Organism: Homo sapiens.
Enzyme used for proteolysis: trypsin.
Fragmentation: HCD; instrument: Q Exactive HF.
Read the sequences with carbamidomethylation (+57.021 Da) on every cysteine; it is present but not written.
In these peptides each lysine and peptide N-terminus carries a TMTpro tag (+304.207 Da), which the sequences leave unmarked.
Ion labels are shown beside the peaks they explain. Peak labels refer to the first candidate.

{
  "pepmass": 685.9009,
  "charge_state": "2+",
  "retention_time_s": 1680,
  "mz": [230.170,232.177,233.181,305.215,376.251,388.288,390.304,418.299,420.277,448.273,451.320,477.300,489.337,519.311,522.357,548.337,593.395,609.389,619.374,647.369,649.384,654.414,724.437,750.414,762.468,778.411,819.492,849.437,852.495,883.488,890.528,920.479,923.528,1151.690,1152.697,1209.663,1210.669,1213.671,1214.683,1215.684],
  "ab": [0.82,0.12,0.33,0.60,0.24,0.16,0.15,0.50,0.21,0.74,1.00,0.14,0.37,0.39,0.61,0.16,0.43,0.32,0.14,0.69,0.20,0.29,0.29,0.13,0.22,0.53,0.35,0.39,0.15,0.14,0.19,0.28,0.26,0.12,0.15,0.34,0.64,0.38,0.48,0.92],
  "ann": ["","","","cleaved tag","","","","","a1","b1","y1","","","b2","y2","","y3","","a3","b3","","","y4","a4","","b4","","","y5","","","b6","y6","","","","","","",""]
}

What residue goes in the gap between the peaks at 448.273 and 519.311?
The gap equals 71.038 and corresponds to alanine (A), which has a residue mass of 71.037.

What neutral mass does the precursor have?
M = (m/z − 1.00728) × 2 = 1369.787 Da.

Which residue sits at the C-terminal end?
Lysine (K)

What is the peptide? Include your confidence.
E[Methyl]AQMAAK [0.90]

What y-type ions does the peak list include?
y1, y2, y3, y4, y5 and y6.

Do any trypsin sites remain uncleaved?
None were missed.

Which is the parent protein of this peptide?
Stathmin (STMN1, P16949), residues 113 to 119.